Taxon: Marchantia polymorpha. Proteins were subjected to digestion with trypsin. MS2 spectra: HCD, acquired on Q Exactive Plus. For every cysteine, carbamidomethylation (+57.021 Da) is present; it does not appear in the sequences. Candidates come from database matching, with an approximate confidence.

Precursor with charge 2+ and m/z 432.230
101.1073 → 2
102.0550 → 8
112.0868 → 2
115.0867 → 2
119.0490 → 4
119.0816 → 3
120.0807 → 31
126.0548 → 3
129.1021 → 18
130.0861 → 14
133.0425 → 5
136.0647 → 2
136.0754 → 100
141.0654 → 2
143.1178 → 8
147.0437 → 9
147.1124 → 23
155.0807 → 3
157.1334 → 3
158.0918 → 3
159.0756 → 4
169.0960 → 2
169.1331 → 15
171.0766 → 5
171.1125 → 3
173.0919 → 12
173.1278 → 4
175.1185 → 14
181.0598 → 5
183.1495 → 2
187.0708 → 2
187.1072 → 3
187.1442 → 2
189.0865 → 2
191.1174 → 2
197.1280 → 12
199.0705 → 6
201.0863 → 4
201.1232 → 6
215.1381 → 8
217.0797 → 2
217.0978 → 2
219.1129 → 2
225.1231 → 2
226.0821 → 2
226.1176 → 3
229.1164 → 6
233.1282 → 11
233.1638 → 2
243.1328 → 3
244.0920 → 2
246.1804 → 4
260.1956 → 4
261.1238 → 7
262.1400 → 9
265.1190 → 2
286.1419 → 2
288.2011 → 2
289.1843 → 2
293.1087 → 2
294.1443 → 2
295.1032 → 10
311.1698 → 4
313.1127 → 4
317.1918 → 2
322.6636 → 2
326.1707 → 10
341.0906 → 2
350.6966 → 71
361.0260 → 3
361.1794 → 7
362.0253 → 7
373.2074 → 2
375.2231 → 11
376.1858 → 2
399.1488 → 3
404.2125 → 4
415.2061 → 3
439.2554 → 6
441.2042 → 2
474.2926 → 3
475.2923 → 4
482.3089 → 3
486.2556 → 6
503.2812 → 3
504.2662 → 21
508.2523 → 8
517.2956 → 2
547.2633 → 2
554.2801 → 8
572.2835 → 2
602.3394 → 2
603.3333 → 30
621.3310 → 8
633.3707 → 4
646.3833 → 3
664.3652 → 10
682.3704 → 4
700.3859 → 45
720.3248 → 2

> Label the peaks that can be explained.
{"101.1073": "K immonium", "102.0550": "E immonium", "129.1021": "y1-H2O", "130.0861": "y1-NH3", "136.0754": "Y immonium", "147.1124": "y1", "169.1331": "internal-PV-CO", "197.1280": "internal-PV", "201.1232": "internal-VE-CO", "215.1381": "internal-EL-CO", "225.1231": "internal-EL-H2O", "229.1164": "internal-VE", "233.1282": "a2", "243.1328": "internal-EL", "261.1238": "b2", "262.1400": "y2", "326.1707": "internal-PVE", "350.6966": "y6^2+", "375.2231": "y3", "439.2554": "internal-PVEL", "486.2556": "y4-H2O", "504.2662": "y4", "554.2801": "internal-PVELD", "603.3333": "y5", "682.3704": "y6-H2O", "700.3859": "y6"}

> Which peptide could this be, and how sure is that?
YPVELDK
Reliability: 99%
Probable second peptide in the scan: AEFLDAAK (2+), giving b2 201.0863, y3 289.1843, y4 404.2125, y5 517.2956, y6 664.3652